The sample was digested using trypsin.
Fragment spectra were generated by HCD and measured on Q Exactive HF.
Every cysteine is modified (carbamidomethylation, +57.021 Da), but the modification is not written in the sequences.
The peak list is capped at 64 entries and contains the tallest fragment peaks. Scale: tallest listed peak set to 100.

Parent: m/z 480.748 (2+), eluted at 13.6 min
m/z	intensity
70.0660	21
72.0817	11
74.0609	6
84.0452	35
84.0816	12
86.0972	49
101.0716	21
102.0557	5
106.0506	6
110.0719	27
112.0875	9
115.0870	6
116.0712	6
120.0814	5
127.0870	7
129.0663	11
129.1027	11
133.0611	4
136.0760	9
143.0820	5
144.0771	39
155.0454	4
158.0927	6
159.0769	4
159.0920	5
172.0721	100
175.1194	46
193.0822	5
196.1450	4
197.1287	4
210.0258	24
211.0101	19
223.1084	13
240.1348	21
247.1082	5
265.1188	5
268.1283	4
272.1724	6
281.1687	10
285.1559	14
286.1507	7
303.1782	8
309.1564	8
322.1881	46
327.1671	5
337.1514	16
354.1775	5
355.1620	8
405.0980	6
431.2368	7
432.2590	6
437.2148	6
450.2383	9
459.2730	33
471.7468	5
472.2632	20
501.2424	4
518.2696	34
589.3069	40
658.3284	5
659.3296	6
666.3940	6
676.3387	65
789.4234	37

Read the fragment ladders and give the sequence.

The precursor's neutral mass is 959.481 Da, given m/z 480.748 and charge 2+.

Stepping through the y ions from the C-terminus, beginning from water plus a proton (19.018):
y1 175.1194: +156.1016 = R
y2 303.1782: +128.0588 = Q
y3 431.2368: +128.0586 = Q
y4 518.2696: +87.0328 = S
y5 589.3069: +71.0373 = A
y6 676.3387: +87.0318 = S
y7 789.4234: +113.0847 = L/I
Last y -> MH+ (whole peptide): 171.07 = perhaps G + N (order unknown)

b fragments, read from the N-terminus, starting with one proton (1.007):
b? 172.0721: +171.0648 = perhaps G + N (order unknown)
b? 285.1559: +113.0838 = L/I

So far the sequence reads [gap 171.0648]LSASQQR, with masses in place of the unread parts. L is written for L/I.

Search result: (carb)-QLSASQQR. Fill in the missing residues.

171.0648 Da is (carb)-Q, whose residues add up to 171.064.
The whole peptide comes to 959.478 Da, against 959.481 measured.

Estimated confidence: 90%
Ion assignments:
84.0452  imm Q-NH3
86.0972  imm L/I
101.0716  imm Q
112.0875  imm R-NH3
144.0771  a1
158.0927  y1-NH3
159.0769  int(SA)
172.0721  b1
175.1194  y1
268.1283  b2-NH3
285.1559  b2
286.1507  y2-NH3
303.1782  y2
354.1775  b3-H2O
355.1620  b3-NH3
431.2368  y3
471.7468  precursor-H2O 2+
501.2424  y4-NH3
518.2696  y4
589.3069  y5
676.3387  y6
789.4234  y7